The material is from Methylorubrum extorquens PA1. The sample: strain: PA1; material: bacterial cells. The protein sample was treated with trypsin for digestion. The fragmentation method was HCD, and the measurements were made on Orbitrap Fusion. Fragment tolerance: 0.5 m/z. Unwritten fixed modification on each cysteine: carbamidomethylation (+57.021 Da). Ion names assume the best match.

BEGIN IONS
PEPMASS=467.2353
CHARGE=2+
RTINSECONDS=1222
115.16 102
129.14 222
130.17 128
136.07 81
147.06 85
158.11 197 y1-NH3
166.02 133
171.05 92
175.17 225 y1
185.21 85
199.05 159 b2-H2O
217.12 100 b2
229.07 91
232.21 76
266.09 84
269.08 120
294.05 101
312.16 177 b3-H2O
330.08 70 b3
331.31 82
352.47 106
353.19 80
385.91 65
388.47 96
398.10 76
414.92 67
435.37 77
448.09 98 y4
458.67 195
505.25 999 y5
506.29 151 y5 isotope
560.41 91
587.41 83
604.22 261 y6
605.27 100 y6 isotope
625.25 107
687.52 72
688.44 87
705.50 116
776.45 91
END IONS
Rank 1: ESIVGSADR [confident]
PTMs: none
Molecular formula: C37H64N12O16
Theoretical neutral mass: 932.4563 Da
Precursor mass error: -0.3 ppm
Share of listed intensity explained: 47%
Bonds covered: 5 of 8
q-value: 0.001
Residues the ladder does not order: E1-S2, S6-D8